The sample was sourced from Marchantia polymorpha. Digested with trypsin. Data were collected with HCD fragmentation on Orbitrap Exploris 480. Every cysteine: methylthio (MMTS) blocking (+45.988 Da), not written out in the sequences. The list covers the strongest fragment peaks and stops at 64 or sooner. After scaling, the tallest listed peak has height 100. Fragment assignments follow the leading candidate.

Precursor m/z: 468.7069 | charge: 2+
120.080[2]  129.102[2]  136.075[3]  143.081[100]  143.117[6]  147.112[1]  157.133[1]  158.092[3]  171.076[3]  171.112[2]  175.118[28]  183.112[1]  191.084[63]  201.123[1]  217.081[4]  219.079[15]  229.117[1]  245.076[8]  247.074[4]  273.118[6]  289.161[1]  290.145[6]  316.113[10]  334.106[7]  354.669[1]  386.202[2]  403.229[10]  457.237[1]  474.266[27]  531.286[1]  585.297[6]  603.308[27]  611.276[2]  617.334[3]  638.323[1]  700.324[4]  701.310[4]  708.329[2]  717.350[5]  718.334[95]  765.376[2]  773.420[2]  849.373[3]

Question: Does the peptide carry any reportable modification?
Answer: No.

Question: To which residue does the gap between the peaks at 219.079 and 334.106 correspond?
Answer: The gap comes to 115.027. The residue that fits is aspartate (D), residue mass 115.027.

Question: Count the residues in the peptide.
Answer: 8 amino acid residues.

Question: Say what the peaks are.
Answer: y1 175.118 | y2 290.145 | y3 403.229 | y4 474.266 | y5 603.308 | y6 718.334 | y7 849.373 | b2 219.079 | b3 334.106 | y1-NH3 158.092 | y2-NH3 273.118 | y3-NH3 386.202 | y4-NH3 457.237 | y5-H2O 585.297 | y6-H2O 700.324 | y6-NH3 701.310 | a2 191.084 | int. ID-CO 201.123 | int. DE-CO 217.081 | int. ID 229.117 | int. DE 245.076 | int. MD 247.074 | int. DEA 316.113

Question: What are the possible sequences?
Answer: SMDEAIDR, confident

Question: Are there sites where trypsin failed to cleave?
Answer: No missed cleavages.

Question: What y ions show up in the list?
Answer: y1, y2, y3, y4, y5, y6 and y7.

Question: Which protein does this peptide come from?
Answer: Uncharacterized protein (AXG93_1175s1590, A0A176VMH6), residues 104 to 111 (other genes whose proteins hold it: 1).